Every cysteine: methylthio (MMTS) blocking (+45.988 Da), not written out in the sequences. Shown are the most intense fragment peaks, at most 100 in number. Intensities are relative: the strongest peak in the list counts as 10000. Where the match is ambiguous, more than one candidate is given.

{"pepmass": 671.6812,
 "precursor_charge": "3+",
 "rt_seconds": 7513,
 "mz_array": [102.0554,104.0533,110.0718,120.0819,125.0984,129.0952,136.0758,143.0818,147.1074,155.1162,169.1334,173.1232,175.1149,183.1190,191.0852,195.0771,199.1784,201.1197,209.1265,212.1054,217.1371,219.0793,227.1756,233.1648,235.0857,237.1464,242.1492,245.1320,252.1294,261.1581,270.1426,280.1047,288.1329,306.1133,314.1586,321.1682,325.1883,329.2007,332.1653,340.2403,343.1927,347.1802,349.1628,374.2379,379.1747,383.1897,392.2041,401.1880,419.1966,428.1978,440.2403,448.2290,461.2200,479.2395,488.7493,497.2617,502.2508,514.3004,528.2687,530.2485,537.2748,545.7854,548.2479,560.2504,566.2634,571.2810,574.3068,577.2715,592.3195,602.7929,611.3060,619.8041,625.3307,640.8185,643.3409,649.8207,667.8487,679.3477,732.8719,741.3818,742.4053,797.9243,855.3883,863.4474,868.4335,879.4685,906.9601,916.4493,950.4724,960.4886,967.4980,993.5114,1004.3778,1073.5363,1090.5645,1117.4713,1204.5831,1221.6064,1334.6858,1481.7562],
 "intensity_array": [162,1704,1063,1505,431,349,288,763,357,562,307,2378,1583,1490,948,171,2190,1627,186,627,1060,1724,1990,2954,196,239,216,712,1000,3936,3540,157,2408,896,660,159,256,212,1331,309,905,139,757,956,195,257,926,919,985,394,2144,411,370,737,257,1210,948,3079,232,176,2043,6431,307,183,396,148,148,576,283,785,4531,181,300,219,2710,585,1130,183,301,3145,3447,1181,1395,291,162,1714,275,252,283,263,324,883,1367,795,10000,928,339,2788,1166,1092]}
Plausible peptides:
* LSSMIFIMPNHVEPLER, confident
Chemical formula: C90H145N23O25S2
Monoisotopic mass: 2012.0223 Da
Error: -0.3 ppm
Backbone bonds with an ion: 14 of 16
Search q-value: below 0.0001
Organism: Gallus gallus
Neutral mass: 2012.022 Da
Peak assignments: 209.1265: y3 2+ | 514.3004: y4 | 643.3409: y5 | 742.4053: y6 | 879.4685: y7 | 440.2403: y7 2+ | 993.5114: y8 | 497.2617: y8 2+ | 1090.5645: y9 | 545.7854: y9 2+ | 1221.6064: y10 | 611.3060: y10 2+ | 1334.6858: y11 | 667.8487: y11 2+ | 1481.7562: y12 | 741.3818: y12 2+ | 797.9243: y13 2+ | 863.4474: y14 2+ | 906.9601: y15 2+ | 950.4724: y16 2+ | 419.1966: b4 | 679.3477: b6 | 625.3307: y5-H2O | 488.7493: y8-NH3 2+ | 1073.5363: y9-NH3 | 537.2748: y9-NH3 2+ | 1204.5831: y10-NH3 | 602.7929: y10-NH3 2+ | 732.8719: y12-NH3 2+ | 270.1426: b3-H2O | 401.1880: b4-H2O | 191.0852: internal-SM-CO | 217.1371: internal-MI-CO | 219.0793: internal-SM | 233.1648: internal-IF-CO | 245.1320: internal-MI | 261.1581: internal-IF | 306.1133: internal-SSM | 332.1653: internal-SMI | 349.1628: internal-PNH | 448.2290: internal-PNHV | 577.2715: internal-PNHVE | 102.0554: immonium E | 104.0533: immonium M | 110.0718: immonium H | 120.0819: immonium F

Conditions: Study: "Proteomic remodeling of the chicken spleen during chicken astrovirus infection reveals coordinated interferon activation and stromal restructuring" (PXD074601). Sampled organism(s): Gallus gallus. Spleen homogenized in SDS buffer, FASP digestion with trypsin/LysC after TCEP reduction and MMTS alkylation; nanoAcquity UPLC RP-18 160 min gradient, Q Exactive, data-dependent top-12 MS/MS, label-free quantification. Experimental condition: strain: specific-pathogen-free White Leghorn; material: spleen; time: 4 days post-infection. Proteins were digested with trypsin. Spectra from Q Exactive.